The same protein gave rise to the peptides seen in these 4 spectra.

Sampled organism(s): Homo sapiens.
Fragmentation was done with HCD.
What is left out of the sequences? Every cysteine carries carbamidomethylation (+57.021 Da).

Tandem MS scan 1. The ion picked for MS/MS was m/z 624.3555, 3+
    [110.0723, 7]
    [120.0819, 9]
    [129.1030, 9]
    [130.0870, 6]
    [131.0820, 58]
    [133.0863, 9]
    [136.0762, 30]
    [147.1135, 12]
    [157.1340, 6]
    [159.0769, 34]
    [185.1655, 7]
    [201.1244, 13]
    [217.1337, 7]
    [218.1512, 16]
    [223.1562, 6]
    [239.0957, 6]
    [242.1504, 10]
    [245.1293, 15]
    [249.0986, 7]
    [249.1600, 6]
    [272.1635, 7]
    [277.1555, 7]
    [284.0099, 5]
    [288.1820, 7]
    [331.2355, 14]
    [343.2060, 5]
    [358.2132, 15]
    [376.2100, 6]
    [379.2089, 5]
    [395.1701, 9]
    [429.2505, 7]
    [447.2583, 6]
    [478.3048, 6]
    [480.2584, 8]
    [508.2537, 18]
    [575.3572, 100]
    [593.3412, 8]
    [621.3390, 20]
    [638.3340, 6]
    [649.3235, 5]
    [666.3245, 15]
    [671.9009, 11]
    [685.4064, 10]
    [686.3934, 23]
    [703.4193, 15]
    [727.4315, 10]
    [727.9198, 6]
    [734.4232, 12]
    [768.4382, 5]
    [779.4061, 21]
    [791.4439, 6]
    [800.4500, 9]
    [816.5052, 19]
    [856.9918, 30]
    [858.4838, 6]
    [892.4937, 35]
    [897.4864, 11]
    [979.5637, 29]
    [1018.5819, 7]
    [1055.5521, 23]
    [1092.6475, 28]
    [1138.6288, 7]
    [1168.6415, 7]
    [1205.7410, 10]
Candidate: SALEQHILYLQPFLAK
Confidence: 0.99
Peak annotations: 110.0723: Imm-H, 120.0819: Imm-F, 129.1030: y1-H2O+, 130.0870: y1-NH3+, 131.0820: a2+, 136.0762: Imm-Y, 147.1135: y1+, 159.0769: b2+, 201.1244: y2-NH3+, 217.1337: internal PF-CO, 218.1512: y2+, 242.1504: internal LQ, 245.1293: internal PF, 249.1600: internal LY-CO, 272.1635: b3+, 277.1555: internal LY, 288.1820: y5++, 331.2355: y3+, 358.2132: internal PFL, 379.2089: internal QHI, 395.1701: internal EQH, 429.2505: internal PFLA, 478.3048: y4+, 508.2537: internal LEQH, 575.3572: y5+, 666.3245: b6+, 671.9009: y11++, 686.3934: y6-NH3+, 703.4193: y6+, 779.4061: b7+, 791.4439: y13-H2O++, 800.4500: y13++, 816.5052: y7+, 856.9918: y14++, 892.4937: b8+, 979.5637: y8+, 1055.5521: b9+, 1092.6475: y9+, 1168.6415: b10+, 1205.7410: y10+

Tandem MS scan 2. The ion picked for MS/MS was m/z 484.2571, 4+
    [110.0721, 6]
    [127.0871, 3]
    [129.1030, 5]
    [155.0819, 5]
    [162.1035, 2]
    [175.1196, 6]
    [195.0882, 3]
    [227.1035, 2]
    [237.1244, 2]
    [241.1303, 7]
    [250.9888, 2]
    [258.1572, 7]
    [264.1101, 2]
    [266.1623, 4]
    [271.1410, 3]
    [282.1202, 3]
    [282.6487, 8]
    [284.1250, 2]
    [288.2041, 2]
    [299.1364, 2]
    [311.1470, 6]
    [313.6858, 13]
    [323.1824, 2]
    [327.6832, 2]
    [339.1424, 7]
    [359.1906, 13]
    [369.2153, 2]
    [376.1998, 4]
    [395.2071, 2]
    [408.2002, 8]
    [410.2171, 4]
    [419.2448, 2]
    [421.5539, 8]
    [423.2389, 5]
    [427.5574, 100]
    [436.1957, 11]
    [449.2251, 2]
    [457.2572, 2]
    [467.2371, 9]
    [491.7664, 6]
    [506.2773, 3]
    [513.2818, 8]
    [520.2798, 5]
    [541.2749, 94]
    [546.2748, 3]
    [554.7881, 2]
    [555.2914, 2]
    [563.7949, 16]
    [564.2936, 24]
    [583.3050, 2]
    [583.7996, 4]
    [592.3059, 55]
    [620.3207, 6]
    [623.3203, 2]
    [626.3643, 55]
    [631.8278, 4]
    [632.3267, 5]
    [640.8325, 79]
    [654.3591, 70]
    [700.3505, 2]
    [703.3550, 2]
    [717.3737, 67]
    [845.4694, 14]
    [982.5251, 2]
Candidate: TRPEGIPGSGHKPNSMLR
Confidence: 0.99
Peak annotations: 110.0721: Imm-H, 127.0871: internal PG-CO, 155.0819: internal PG, 175.1196: y1+, 195.0882: internal GH, 227.1035: internal PE, 241.1303: b2-NH3+, 258.1572: b2+, 264.1101: internal SGH-H2O, 266.1623: internal HK, 271.1410: b5++, 282.1202: internal SGH, 284.1250: internal PEG, 288.2041: y2+, 299.1364: internal PNS, 323.1824: internal GHK, 327.6832: b6++, 339.1424: internal GSGH, 359.1906: y6++, 376.1998: y10+++, 395.2071: y11+++, 410.2171: internal SGHK, 419.2448: y3+, 423.2389: y7++, 427.5574: y12+++, 436.1957: internal PGSGH, 491.7664: y8++, 506.2773: y4+, 513.2818: a5+, 520.2798: y9++, 541.2749: b5+, 554.7881: y10-H2O++, 555.2914: y10-H2O++ 13C, 563.7949: y10++, 564.2936: internal PGSGHK, 583.3050: y11-H2O++, 592.3059: y11++, 620.3207: y5+, 626.3643: a6+, 631.8278: y12-H2O++, 632.3267: y12-H2O++ 13C, 640.8325: y12++, 654.3591: b6+, 700.3505: y6-NH3+, 717.3737: y6+, 845.4694: y7+, 982.5251: y8+

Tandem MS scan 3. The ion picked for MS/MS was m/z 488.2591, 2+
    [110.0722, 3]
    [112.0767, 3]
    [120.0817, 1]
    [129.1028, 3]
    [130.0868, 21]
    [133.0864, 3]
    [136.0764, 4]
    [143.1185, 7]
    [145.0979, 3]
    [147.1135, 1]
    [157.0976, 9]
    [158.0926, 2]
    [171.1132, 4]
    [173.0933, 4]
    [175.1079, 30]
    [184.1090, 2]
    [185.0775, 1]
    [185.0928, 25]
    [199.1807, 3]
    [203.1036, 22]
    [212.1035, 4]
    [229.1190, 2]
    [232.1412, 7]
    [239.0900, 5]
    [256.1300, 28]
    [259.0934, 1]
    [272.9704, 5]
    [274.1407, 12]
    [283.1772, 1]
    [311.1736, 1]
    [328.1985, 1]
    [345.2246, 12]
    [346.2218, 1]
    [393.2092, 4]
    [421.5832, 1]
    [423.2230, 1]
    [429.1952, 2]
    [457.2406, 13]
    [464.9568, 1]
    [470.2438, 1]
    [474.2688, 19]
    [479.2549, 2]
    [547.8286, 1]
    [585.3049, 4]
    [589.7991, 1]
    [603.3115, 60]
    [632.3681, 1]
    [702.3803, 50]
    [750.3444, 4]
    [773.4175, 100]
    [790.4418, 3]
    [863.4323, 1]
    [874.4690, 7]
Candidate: TTAVEEIGR
Confidence: 0.99
Peak annotations: 143.1185: internal AV-CO, 145.0979: internal TA-CO, 158.0926: y1-NH3+, 171.1132: internal AV, 173.0933: internal TA, 175.1079: a2+, 185.0928: b2-H2O+, 203.1036: b2+, 229.1190: internal VE, 232.1412: y2+, 256.1300: b3-H2O+, 259.0934: internal EE, 274.1407: b3+, 328.1985: y3-NH3+, 345.2246: y3+, 457.2406: y4-NH3+, 474.2688: y4+, 479.2549: parent-H2O++, 585.3049: y5-H2O+, 603.3115: y5+, 702.3803: y6+, 773.4175: y7+, 874.4690: y8+

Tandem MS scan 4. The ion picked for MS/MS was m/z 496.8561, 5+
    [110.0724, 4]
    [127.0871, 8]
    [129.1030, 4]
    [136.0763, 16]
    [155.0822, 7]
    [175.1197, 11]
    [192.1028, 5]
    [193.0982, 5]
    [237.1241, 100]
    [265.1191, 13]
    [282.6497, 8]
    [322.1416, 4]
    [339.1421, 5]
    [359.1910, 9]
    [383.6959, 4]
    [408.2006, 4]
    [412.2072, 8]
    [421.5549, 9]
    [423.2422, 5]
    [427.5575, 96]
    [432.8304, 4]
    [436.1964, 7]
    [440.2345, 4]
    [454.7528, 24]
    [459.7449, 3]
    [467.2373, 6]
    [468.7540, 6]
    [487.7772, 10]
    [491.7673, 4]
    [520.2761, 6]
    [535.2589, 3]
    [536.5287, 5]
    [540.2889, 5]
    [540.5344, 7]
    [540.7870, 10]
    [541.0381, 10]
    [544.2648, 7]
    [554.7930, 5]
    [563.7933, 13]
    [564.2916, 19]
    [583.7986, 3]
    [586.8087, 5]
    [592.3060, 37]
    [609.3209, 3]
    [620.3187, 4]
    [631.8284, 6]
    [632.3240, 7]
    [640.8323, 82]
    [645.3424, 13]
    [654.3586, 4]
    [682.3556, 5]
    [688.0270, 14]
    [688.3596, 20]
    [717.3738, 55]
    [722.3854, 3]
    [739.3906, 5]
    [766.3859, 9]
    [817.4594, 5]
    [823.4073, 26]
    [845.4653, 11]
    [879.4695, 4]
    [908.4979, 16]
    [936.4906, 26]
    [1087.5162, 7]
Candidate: TYGPQTRPEGIPGSGHKPNSMLR
Confidence: 0.99
Peak annotations: 110.0724: Imm-H, 127.0871: internal GP-CO, 136.0763: Imm-Y, 155.0822: internal GP, 175.1197: y1+, 237.1241: a2+, 265.1191: b2+, 322.1416: b3+, 339.1421: internal GSGH, 359.1910: y6++, 423.2422: y7++, 427.5575: y12+++, 436.1964: internal PGSGH, 491.7673: y8++, 520.2761: y9++, 535.2589: b10-H2O++, 544.2648: b10++, 554.7930: y10-H2O++, 563.7933: y10++, 564.2916: internal PGSGHK, 583.7986: y11-NH3++, 592.3060: y11++, 620.3187: y5+, 631.8284: y12-H2O++, 632.3240: y12-NH3++, 640.8323: y12++, 645.3424: y18+++, 688.0270: y19+++, 688.3596: y19+++ 13C, 717.3738: y6+, 739.3906: y21+++, 845.4653: y7+, 1087.5162: b10+

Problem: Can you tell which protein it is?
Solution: MAP3K12-binding inhibitory protein 1 (MBIP, Q9NS73).

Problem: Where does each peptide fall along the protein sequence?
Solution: SALEQHILYLQPFLAK (73-88), TTAVEEIGR (98-106), TYGPQTRPEGIPGSGHKPNSMLR (219-241), TRPEGIPGSGHKPNSMLR (224-241).

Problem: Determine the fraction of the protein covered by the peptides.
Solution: The sequence coverage is 48 of 344 residues, equal to 14%.